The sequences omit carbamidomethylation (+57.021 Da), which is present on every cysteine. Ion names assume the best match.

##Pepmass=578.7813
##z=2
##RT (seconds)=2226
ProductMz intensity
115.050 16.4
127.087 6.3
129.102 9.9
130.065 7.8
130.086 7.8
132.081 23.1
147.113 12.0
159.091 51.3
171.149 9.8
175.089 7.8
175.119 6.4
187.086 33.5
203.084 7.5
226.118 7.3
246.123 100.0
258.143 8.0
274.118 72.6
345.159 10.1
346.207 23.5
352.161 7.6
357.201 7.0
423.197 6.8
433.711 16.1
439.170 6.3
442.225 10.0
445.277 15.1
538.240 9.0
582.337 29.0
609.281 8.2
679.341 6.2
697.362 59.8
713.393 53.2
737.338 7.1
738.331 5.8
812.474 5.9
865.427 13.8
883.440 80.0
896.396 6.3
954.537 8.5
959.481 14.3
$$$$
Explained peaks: y1 = 147.113, y3 = 346.207, y4 = 445.277, y5 = 582.337, y6 = 697.362, y7 = 883.440, y7 2+ = 442.225, b2 = 274.118, y1-H2O = 129.102, y1-NH3 = 130.086, y2-NH3 = 258.143, y7-NH3 2+ = 433.711, a2 = 246.123, int N[+0.9840]HV = 352.161, int N[+0.9840]HVA = 423.197, int WN[+0.9840]H = 439.170, int WN[+0.9840]HV = 538.240, immonium W = 159.091
ID: SWWN[+0.9840]HVAQK
Estimated confidence: high
Monoisotopic mass: 1155.5461 Da | Precursor error: +1.6 ppm | Backbone bonds with an ion: 6 of 8 | Species: Homo sapiens | Order not fixed by the main ion series: S1-W2, A7-Q8

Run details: Sample: Homo sapiens. The proteins had been digested by trypsin. Fragmented by HCD.